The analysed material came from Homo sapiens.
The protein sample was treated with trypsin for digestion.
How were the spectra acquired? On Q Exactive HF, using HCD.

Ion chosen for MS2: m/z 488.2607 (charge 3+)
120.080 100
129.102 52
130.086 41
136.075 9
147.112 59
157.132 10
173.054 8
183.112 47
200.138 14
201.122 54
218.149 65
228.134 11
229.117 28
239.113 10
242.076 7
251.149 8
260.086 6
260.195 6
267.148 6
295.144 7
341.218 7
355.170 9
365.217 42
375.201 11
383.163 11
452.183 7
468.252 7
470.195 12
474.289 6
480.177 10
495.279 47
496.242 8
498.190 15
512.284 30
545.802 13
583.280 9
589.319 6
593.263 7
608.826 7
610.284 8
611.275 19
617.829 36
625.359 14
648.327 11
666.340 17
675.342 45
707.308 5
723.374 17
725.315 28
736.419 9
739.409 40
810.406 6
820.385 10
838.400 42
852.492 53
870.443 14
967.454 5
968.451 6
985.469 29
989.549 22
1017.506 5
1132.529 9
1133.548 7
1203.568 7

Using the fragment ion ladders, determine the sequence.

The uncharged mass of the precursor at m/z 488.2607 (3+) is 1461.760 Da.

y ladder from the C-terminus, baseline water + proton = 19.018:
y1 147.112: +128.094 = K
y2 218.149: +71.037 = A
y3 365.217: +147.068 = F
y4 512.284: +147.067 = F
y6 739.409: +227.125 = a gap, perhaps A + R, or L/I + N, or Q + V
y7 852.492: +113.083 = L/I
y8 989.549: +137.057 = H
From the final y ion to the whole peptide (MH+): 473.22 = a gap (residues unknown)

b ladder from the N-terminus, baseline proton = 1.007:
b2 229.117: +228.110 = a gap, perhaps D + L/I, or E + V, or M + P
b? 611.275: +382.158 = a gap (residues unknown)
b? 838.400: +227.125 = a gap, perhaps A + R, or L/I + N, or Q + V

b 229.117 plus y 989.549 differs from the neutral mass plus two protons by 245.11 = a gap (residues unknown)
b 838.400 plus y 739.409 differs from the neutral mass plus two protons by 114.03 = N
b 838.400 plus y 512.284 differs from the neutral mass plus two protons by 113.09 = L/I

The steps fix {228.110}{245.11}HLNLFFAK, where a mass stands for residues that they leave open. Each L may be isoleucine.

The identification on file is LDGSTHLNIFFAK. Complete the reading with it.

228.110: LD, 228.111 by calculation
245.11: GST, 245.101 by calculation
Calculated mass 1461.762 Da; observed 1461.760 Da.

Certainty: 0.99
Identified fragments:
imm. F	120.08
y1-H2O	129.10
y1-NH3	130.09
y1	147.11
int. DG	173.05
y3²⁺	183.11
y2-H2O	200.14
a2	201.12
y2	218.15
int. LN	228.13
b2	229.12
int. TH	239.11
int. DGS-H2O	242.08
int. HL	251.15
int. DGS	260.09
int. FF-CO	267.15
int. FF	295.14
int. LNI	341.22
y3	365.22
int. NIF	375.20
int. GSTH	383.16
y8²⁺	495.28
y4	512.28
y9²⁺	545.80
a6	583.28
y10²⁺	589.32
b6-H2O	593.26
y11-H2O²⁺	608.83
b6	611.28
y11²⁺	617.83
y12-H2O²⁺	666.34
y12²⁺	675.34
y6	739.41
a8	810.41
b8-H2O	820.39
b8	838.40
y7	852.49
y8	989.55